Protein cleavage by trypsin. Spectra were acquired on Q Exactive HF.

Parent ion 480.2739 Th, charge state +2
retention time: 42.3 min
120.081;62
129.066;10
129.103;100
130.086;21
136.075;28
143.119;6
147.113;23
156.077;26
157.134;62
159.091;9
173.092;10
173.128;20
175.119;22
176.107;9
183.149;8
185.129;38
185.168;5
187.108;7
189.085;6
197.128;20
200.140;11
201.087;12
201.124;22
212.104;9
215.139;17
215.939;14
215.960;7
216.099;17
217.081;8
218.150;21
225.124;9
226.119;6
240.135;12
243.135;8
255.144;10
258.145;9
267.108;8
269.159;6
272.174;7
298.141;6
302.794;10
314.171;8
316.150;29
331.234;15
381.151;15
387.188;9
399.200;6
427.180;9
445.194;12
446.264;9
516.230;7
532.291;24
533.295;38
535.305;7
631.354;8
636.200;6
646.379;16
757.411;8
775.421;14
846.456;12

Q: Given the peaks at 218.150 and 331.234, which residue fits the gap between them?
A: The spacing of 113.084 matches leucine or isoleucine (L/I), whose residue mass is 113.084.

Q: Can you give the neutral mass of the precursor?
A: 958.533 Da, which is the difference m/z − 1.00728 multiplied by 2.

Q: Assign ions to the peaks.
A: 147.11 y1+, 218.15 y2+, 331.23 y3+, 446.26 y4+, 533.30 y5+, 646.38 y6+, 775.42 y7+, 846.46 y8+, 185.13 b2+, 314.17 b3+, 129.10 y1-H2O+, 130.09 y1-NH3+, 200.14 y2-H2O+, 201.12 y2-NH3+, 258.15 y5-H2O++, 757.41 y7-H2O+, 157.13 a2+, 298.14 internal-ISD-H2O, 316.15 internal-ISD, 387.19 internal-SDLA, 445.19 internal-EISD

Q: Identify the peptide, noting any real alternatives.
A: LAEISDLAK
Probability correct: 0.99
Alternative assignments: nothing close

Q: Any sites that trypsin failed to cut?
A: No missed sites.